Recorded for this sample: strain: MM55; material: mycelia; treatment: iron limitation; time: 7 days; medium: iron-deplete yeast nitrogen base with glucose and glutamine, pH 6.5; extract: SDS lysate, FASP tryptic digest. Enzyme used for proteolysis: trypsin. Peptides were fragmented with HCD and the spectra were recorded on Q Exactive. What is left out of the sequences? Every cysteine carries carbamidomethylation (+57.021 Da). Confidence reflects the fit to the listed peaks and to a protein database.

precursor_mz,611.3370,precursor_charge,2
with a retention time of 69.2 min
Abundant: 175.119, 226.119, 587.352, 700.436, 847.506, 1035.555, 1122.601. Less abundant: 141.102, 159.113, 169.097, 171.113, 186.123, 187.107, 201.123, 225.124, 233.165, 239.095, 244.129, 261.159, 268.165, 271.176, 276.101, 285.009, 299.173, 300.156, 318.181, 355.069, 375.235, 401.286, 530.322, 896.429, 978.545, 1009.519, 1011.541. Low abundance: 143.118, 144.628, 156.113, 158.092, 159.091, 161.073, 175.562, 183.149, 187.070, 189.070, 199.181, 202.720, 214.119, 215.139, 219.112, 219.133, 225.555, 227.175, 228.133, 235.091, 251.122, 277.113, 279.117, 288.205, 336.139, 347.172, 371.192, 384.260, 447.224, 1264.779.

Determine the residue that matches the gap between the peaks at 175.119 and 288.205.
The observed gap, 113.086, agrees with the residue mass of leucine or isoleucine (L/I), 113.084.

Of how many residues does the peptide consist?
The peptide is 11 residues long.

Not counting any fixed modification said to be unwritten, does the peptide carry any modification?
No, there is none to report.

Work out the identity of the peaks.
int. LG-CO = 143.118 | y1-NH3 = 158.092 | a2 = 159.113 | int. GM-CO = 161.073 | b2-H2O = 169.097 | int. LG = 171.113 | y1 = 175.119 | int. GE = 187.070 | b2 = 187.107 | int. GM = 189.070 | int. IL-CO = 199.181 | b3-H2O = 226.119 | int. IL = 227.175 | int. FL-CO = 233.165 | b3 = 244.129 | int. MF-CO = 251.122 | int. FL = 261.159 | y2-NH3 = 271.176 | int. SGM = 276.101 | int. MF = 279.117 | y2 = 288.205 | int. LGE = 300.156 | int. FLG = 318.181 | int. GMF = 336.139 | y3-NH3 = 384.260 | y3 = 401.286 | int. FLGE = 447.224 | y4 = 530.322 | y5 = 587.352 | y6 = 700.436 | y7 = 847.506 | y8 = 978.545 | y9 = 1035.555 | y10 = 1122.601

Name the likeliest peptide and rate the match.
VSGMFLGEILR
Estimated probability: 0.99

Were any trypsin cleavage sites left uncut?
None were missed.